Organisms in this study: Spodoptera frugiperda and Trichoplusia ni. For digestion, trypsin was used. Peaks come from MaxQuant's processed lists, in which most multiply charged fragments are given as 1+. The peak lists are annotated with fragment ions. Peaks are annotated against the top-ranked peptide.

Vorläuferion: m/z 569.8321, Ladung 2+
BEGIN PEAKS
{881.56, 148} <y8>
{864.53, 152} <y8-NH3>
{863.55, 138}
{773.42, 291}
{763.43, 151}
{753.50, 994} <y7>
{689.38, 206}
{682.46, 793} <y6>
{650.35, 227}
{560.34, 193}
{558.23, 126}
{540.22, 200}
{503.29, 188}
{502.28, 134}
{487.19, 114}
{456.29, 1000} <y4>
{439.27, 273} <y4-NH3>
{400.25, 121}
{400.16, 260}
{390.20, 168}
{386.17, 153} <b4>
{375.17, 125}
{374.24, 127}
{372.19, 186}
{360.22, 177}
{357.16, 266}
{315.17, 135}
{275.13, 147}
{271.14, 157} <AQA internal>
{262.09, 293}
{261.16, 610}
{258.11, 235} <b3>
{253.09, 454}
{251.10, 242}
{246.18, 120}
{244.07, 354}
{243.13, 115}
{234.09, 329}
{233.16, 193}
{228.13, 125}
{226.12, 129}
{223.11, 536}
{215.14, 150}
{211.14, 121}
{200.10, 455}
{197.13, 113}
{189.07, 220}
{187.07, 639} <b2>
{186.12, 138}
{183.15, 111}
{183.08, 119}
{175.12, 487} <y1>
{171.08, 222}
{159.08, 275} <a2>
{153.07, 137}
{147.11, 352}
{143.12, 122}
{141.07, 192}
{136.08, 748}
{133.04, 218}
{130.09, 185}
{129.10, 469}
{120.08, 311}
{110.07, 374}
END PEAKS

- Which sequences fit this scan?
  1. ADAQALLPLAR (99%)

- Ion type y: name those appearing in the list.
  y1, y4, y6, y7 and y8.

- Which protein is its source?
  Integrator complex subunit 1 isoform X1 (LOC118275732, A0A9R0EVC6, Spodoptera frugiperda), residues 469 to 479.

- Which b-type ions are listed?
  b2, b3 and b4.

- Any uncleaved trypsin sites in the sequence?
  It has none.